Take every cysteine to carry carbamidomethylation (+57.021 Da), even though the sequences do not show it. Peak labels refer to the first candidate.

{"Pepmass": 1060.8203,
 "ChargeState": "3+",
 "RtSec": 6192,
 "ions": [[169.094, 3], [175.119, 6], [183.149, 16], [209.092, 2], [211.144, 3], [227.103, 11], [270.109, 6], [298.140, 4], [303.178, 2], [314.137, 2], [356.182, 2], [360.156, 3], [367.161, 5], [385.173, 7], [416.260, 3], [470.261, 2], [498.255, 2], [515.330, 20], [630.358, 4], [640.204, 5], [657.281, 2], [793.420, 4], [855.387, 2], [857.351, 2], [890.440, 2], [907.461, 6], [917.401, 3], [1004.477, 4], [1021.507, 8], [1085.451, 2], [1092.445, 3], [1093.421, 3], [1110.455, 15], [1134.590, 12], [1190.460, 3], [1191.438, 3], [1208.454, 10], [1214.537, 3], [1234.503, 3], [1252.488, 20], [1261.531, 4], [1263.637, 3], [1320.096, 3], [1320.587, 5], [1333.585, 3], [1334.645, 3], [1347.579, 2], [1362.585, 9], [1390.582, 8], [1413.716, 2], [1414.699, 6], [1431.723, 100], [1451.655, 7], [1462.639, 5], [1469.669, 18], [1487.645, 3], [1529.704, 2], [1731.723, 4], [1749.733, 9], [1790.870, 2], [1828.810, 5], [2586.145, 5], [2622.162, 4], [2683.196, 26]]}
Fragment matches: y1 at 175.119 | y2 at 303.178 | y3 at 416.260 | y4 at 515.330 | y5 at 630.358 | y6 at 793.420 | y7 at 907.461 | y8 at 1021.507 | y9 at 1134.590 | y10 at 1263.637 | y12 at 1431.723 | y15 at 1790.870 | y20(2+) at 1214.537 | y22 at 2586.145 | y23 at 2683.196 | b4 at 385.173 | b5 at 498.255 | b13 at 1390.582 | b14 at 1487.645 | b16 at 1749.733 | y7-NH3 at 890.440 | y8-NH3 at 1004.477 | y12-H2O at 1413.716 | y12-NH3 at 1414.699 | y23-NH3(2+) at 1333.585 | b3-H2O at 270.109 | b4-H2O at 367.161 | b16-H2O at 1731.723 | a5 at 470.261 | a13 at 1362.585 | internal PI-CO at 183.149 | internal EP-H2O at 209.092 | internal PI at 211.144 | internal EP at 227.103 | internal PAE at 298.140 | internal SEP at 314.137 | internal PFD at 360.156
Sequence: ASEPIPTGELNNEPFDPAELNNYDVLQR and a calcium ion in place of two protons (+37.947 Da), position not fixed by the fragments
Estimated confidence: 0.90
Source protein: MICOS complex subunit MIC60 (g.36587, A0A1B6FPY3); Neutral mass: 3179.439 Da

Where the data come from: Sample conditions: organism: Cuerna striata; material: spermatostyles (pooled from several males); extract: SDS-PAGE gel slice, in-gel tryptic digest; fraction: gel slice 2. The protease used was trypsin. Measurements were performed with Orbitrap Fusion Lumos as the instrument.